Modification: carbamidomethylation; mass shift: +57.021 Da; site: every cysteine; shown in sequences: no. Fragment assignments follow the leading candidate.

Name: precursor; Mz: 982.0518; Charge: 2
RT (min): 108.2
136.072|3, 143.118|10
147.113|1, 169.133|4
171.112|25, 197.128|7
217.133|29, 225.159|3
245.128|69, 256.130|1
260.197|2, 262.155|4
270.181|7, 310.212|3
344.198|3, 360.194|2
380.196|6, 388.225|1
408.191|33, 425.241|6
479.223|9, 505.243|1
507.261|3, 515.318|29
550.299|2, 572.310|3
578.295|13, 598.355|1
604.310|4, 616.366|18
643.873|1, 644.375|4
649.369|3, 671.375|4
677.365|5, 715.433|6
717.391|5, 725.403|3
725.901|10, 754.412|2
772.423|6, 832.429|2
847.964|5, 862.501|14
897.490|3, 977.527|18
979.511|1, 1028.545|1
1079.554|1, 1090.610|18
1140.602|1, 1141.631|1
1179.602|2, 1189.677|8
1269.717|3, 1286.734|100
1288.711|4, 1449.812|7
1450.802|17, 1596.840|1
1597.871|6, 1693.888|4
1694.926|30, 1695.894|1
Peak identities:
147.113 y1
260.197 y2
515.318 y5
616.366 y6
715.433 y7
862.501 y8
977.527 y9
1090.610 y10
1189.677 y11
1286.734 y12
643.873 y12++
725.403 y13++
171.112 b2
270.181 b3
677.365 b6
598.355 y6-H2O
1269.717 y12-NH3
143.118 a2
649.369 a6
169.133 int. VP-CO
197.128 int. VP
217.133 int. PF-CO
245.128 int. PF
256.130 int. PSA
310.212 int. PVL
344.198 int. VPF
360.194 int. YPV
408.191 int. PFY
425.241 int. PVLD
505.243 int. PFYP
507.261 int. VPFY
572.310 int. PVLDF
604.310 int. PFYPV
671.375 int. PVLDFV
717.391 int. PFYPVL
Hits:
1) AVVPFYPVLDFVTPSALK: very high
Error: +1.2 ppm; Intensity explained: 75%; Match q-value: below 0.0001; Measured neutral mass: 1962.089 Da

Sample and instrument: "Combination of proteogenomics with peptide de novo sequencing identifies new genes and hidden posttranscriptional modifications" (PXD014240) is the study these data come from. In terms of species, the sample is from Sordaria macrospora. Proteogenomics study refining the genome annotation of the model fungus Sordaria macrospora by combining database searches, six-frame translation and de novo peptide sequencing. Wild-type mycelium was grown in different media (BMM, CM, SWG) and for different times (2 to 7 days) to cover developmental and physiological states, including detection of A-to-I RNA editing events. Conditions of this sample: strain: R19027 (wild type); genotype: wild type; genome: PRJNA391581; material: mycelium; time: 7 days; medium: BMM liquid medium; method: trypsin digestion, pH 8. Proteins were subjected to digestion with trypsin.